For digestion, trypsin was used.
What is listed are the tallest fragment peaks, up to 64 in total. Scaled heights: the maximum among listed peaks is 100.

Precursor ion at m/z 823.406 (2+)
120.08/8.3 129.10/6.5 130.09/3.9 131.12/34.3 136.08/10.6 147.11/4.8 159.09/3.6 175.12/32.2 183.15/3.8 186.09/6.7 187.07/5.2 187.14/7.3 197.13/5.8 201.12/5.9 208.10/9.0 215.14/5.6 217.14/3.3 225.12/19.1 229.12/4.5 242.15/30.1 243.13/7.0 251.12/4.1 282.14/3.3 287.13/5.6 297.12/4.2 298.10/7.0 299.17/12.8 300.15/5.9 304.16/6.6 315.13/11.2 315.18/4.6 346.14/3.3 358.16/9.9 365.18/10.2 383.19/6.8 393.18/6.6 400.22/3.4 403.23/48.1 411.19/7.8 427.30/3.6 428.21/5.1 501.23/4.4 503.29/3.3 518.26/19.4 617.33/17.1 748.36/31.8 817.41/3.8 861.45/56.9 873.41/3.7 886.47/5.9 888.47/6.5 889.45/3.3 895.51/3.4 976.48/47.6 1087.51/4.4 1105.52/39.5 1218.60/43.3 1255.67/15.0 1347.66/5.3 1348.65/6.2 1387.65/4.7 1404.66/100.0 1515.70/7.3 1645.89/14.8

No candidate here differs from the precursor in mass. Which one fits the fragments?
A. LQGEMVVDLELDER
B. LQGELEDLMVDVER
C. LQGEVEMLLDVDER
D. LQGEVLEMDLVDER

Answer B: LQGELEDLMVDVER. Totals of matched b and y ions: 8 for A, 14 for B, 9 for C and 9 for D.

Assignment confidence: 0.99
Fragment assignments:
1404.66	y12
861.45	y7
403.23	y3
976.48	y8
1218.60	y10
1105.52	y9
175.12	y1
748.36	y6
242.15	b2
518.26	y4
225.12	b2-NH3
617.33	y5
299.17	b3
315.13	internal QGE
358.16	internal LED
411.19	b4-NH3
1515.70	y13-NH3
243.13	internal EL
186.09	internal QG
304.16	y2
201.12	internal DL-CO
287.13	y2-NH3
215.14	internal EL-CO
187.07	internal GE
428.21	b4
229.12	internal DL
1087.51	y9-H2O
501.23	y4-NH3
297.12	internal QGE-H2O
400.22	a4
346.14	internal MVD
282.14	b3-NH3